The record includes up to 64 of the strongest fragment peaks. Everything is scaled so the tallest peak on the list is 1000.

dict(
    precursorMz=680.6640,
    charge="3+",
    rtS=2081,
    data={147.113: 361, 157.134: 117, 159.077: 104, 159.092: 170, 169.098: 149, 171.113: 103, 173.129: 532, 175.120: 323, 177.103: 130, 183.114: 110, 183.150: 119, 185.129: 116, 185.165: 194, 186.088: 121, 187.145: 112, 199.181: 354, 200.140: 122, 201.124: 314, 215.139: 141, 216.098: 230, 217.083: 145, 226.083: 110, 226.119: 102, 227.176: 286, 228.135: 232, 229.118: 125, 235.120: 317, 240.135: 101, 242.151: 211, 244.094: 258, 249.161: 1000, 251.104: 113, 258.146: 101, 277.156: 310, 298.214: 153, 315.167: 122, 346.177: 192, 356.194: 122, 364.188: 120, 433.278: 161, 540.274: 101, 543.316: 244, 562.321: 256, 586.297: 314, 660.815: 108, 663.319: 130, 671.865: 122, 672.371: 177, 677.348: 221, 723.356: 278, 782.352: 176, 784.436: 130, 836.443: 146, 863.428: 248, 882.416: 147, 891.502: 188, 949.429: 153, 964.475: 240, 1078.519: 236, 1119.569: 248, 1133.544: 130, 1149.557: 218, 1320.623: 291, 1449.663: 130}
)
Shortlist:
1. IYSINEGNANTWDEGTKK 99%
Precursor mass error: +5.2 ppm
Intensity explained: 37%
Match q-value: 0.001
Fragment assignments: 147.113 (y1), 433.278 (y4), 562.321 (y5), 677.348 (y6), 863.428 (y7), 964.475 (y8), 1078.519 (y9), 1149.557 (y10), 1320.623 (y12), 660.815 (y12²⁺), 1449.663 (y13), 782.352 (y14²⁺), 882.416 (y16²⁺), 277.156 (b2), 364.188 (b3), 346.177 (b3-H2O), 249.161 (a2), 315.167 (int SIN), 159.092 (Imm-W)

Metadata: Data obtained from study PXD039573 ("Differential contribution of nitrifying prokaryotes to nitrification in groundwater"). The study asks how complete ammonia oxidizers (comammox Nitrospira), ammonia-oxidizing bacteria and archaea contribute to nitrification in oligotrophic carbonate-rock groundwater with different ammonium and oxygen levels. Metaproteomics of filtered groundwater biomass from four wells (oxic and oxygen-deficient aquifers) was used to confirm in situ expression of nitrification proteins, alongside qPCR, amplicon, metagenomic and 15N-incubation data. Experimental condition: material: groundwater filter biomass (0.2 µm); setting: karstic carbonate rock aquifer groundwater; extract: phenol-chloroform protein extract, in-gel tryptic digest. Peptides were generated by digestion with trypsin. Spectra were acquired by HCD fragmentation; the instrument was Q Exactive HF.